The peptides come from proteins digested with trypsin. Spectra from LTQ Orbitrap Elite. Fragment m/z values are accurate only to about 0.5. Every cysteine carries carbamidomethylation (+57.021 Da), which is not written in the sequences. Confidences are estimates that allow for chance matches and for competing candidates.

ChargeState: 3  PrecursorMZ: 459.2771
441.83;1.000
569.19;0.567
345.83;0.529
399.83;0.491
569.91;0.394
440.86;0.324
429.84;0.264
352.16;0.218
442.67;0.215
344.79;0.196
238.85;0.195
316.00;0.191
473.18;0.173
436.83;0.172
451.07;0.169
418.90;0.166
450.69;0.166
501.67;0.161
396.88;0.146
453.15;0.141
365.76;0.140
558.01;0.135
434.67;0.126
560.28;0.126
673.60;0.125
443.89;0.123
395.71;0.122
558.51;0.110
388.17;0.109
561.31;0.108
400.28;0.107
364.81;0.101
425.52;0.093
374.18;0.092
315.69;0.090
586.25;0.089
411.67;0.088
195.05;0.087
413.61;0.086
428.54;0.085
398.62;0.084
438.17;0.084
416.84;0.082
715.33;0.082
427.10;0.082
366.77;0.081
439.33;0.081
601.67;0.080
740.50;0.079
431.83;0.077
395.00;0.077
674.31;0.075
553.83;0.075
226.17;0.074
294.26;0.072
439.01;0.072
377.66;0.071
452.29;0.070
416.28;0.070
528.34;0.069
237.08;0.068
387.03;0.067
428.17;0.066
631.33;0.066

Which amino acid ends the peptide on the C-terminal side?
Arginine, written R.

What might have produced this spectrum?
THLHTLSLVAKR
Reliability: 99%

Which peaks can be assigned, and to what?
374.18: y3; 473.18: y4; 237.08: y4^2; 586.25: y5; 569.19: y10^2; 395.71: b7^2; 501.67: b9^2; 528.34: b10-H2O^2; 352.16: b3 or b6^2

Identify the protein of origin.
Nitrogen regulatory protein (ptsN, P69829), residues 119 to 130.

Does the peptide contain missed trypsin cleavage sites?
1: after K11.

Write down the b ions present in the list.
b7 and b9.